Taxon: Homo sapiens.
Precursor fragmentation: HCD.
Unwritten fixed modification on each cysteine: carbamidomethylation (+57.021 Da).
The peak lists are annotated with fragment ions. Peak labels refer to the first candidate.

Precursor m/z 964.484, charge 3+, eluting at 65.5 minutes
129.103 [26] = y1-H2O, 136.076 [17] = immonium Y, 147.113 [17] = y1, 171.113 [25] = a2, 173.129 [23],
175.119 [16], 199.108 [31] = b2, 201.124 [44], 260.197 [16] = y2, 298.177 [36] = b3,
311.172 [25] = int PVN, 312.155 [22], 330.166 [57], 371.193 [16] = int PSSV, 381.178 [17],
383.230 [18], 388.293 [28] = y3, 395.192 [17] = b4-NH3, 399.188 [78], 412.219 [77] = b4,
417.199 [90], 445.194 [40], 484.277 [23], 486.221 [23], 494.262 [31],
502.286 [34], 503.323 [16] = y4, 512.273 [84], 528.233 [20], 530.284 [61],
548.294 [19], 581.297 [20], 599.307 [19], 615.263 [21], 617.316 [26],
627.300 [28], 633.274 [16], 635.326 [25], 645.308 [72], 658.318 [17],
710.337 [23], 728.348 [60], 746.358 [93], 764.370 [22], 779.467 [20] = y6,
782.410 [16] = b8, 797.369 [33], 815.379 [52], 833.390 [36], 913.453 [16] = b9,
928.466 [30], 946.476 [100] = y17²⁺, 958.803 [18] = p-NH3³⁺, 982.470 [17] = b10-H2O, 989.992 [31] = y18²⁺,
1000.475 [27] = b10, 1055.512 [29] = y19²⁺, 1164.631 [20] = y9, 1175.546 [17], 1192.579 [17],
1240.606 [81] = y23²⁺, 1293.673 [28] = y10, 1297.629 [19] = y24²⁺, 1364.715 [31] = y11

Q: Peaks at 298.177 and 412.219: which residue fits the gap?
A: Taking the difference yields 114.042, in agreement with asparagine (N), residue mass 114.043.

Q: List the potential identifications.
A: TPVNPSSVMSPAGSSQAEEQQYLDKLK
Reliability: 90%

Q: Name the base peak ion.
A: Peak m/z 946.476 -> y17²⁺: the last 17 residues (PAGSSQAEEQQYLDKLK), charge 2+.

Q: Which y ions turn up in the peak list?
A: y1, y2, y3, y4, y6, y9, y10, y11, y17, y18, y19, y23 and y24.

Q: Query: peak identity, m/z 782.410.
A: m/z 782.410 represents b8, namely the first 8 residues (TPVNPSSV), charge 1+.

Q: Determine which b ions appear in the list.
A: b2, b3, b4, b8, b9 and b10.